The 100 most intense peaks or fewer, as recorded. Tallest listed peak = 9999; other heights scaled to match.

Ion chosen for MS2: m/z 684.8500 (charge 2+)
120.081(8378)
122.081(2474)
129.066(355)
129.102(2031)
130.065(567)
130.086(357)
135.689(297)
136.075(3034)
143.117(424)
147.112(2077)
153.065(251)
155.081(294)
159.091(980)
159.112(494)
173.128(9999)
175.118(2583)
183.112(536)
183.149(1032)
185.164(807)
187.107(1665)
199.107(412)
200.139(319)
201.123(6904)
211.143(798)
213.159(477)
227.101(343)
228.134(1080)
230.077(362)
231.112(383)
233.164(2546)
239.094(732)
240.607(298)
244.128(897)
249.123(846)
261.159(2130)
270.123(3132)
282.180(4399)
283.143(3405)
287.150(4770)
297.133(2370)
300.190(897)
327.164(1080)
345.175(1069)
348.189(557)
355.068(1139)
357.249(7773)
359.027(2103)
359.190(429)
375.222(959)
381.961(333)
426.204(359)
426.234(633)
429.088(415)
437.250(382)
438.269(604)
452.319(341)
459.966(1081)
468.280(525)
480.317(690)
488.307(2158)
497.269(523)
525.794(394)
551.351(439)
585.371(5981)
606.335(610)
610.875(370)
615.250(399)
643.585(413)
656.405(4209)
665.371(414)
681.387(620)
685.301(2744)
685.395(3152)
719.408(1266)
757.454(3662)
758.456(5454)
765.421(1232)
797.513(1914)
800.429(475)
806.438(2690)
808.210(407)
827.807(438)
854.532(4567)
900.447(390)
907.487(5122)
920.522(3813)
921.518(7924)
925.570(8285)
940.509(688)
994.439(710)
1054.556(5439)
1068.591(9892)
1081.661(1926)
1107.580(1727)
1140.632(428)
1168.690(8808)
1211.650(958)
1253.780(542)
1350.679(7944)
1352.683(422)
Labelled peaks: 147.11 (y1); 357.25 (y3); 719.41 (y6); 806.44 (y7); 907.49 (y8); 1054.56 (y9); 129.10 (y1-H2O); 130.09 (y1-NH3); 468.28 (y4-NH3); 297.13 (b2-H2O); 994.44 (b8-H2O); 287.15 (a2); 120.08 (Imm-F); 159.09 (Imm-W)
First choice: QWFTSSFQPLK (99%)
Modifications: none
Formula: C66H93N15O17
Calculated mass: 1367.6874 Da
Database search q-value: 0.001
Order not fixed by the main ion series: Q1-W2, S6-Q8, P9-L10

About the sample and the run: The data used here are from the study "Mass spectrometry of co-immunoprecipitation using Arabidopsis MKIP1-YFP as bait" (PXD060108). The sample was prepared from Arabidopsis thaliana. Conditions of this sample: strain: Col-0; extract: anti-YFP co-immunoprecipitate. Protein cleavage by trypsin. Analysis was carried out on Q Exactive. Multiply charged fragments may be listed at their singly charged m/z, since the data were charge-deconvoluted.